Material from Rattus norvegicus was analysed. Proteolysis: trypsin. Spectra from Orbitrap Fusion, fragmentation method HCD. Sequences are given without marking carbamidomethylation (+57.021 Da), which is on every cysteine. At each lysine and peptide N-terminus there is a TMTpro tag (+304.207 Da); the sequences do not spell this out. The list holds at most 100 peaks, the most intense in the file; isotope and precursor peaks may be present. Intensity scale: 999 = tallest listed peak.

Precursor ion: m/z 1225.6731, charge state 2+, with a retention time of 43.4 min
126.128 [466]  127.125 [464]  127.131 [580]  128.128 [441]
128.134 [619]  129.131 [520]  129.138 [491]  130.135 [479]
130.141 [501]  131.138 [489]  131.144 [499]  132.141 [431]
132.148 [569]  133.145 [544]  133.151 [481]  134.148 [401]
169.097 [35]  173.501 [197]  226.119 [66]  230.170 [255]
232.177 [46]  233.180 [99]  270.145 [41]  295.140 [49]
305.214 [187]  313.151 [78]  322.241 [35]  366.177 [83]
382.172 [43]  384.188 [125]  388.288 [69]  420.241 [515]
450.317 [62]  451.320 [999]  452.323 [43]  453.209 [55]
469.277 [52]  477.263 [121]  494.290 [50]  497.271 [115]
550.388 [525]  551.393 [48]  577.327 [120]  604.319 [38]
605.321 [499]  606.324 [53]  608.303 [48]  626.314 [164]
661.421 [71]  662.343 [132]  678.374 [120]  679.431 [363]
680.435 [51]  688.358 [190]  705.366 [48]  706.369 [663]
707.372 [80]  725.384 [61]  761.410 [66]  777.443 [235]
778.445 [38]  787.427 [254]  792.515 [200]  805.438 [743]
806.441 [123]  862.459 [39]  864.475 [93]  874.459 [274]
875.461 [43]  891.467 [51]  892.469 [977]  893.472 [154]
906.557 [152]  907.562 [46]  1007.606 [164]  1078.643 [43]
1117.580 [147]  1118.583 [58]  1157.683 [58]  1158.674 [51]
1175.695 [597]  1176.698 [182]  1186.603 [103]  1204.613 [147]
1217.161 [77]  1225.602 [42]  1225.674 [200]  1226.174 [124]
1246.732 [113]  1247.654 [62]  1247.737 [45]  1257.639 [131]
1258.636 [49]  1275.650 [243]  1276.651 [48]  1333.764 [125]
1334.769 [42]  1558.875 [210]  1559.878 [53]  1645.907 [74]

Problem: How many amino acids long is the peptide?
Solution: Length: 18 residues.

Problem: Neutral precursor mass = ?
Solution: (m/z − 1.00728) × 2 = 2449.332 Da.

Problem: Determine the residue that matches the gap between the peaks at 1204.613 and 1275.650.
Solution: The step is 71.037; alanine (A) has residue mass 71.037 and matches it.

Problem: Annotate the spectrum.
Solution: {"451.320": "y1 +K", "550.388": "y2 +V", "679.431": "y3 +E", "792.515": "y4 +L", "906.557": "y5 +N", "1007.606": "y6 +T", "1078.643": "y7 +A", "1175.695": "y8 +P", "1246.732": "y9 +A", "1333.764": "y10 +S", "1558.875": "y12 +PQ", "1645.907": "y13 +S", "420.241": "b1 +D", "477.263": "b2 +G", "605.321": "b3 +Q", "706.369": "b4 +T", "805.438": "b5 +V", "892.469": "b6 +S", "1117.580": "b8 +PQ", "1204.613": "b9 +S", "1275.650": "b10 +A", "661.421": "y3-H2O", "1157.683": "y8-H2O", "864.475": "y14-NH3^2", "688.358": "b4-H2O", "787.427": "b5-H2O", "874.459": "b6-H2O", "1186.603": "b9-H2O", "1257.639": "b10-H2O", "577.327": "a3", "678.374": "a4", "777.443": "a5", "1247.654": "a10", "1217.161": "prec-NH3^2", "1225.674": "prec^2", "169.097": "int. AP", "226.119": "int. PQ", "270.145": "int. PAT", "295.140": "int. SPQ-H2O", "313.151": "int. SPQ", "384.188": "int. PQSA", "497.271": "int. PATNL", "626.314": "int. PATNLE", "305.214": "whole tag", "126.128": "tag reporter", "127.125": "tag reporter", "127.131": "tag reporter", "128.128": "tag reporter", "128.134": "tag reporter", "129.131": "tag reporter", "129.138": "tag reporter", "130.135": "tag reporter", "130.141": "tag reporter", "131.138": "tag reporter", "131.144": "tag reporter", "132.141": "tag reporter", "132.148": "tag reporter", "133.145": "tag reporter", "133.151": "tag reporter", "134.148": "tag reporter", "452.323": "y1 isotope", "551.393": "y2 isotope", "606.324": "b3 isotope", "680.435": "y3 isotope", "707.372": "b4 isotope", "778.445": "a5 isotope", "806.441": "b5 isotope", "875.461": "b6-H2O isotope", "893.472": "b6 isotope", "907.562": "y5 isotope", "1118.583": "b8 isotope", "1176.698": "y8 isotope", "1226.174": "prec^2 isotope", "1247.737": "y9 isotope", "1258.636": "b10-H2O isotope", "1276.651": "b10 isotope", "1334.769": "y10 isotope", "1559.878": "y12 isotope"}

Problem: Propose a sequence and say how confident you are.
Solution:
* DGQTVSPQSAPATNLEVK, probability 99%

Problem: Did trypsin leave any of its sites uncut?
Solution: None.

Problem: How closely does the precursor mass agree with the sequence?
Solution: The calculated value is m/z 1225.6728, and the resulting error is +0.3 ppm.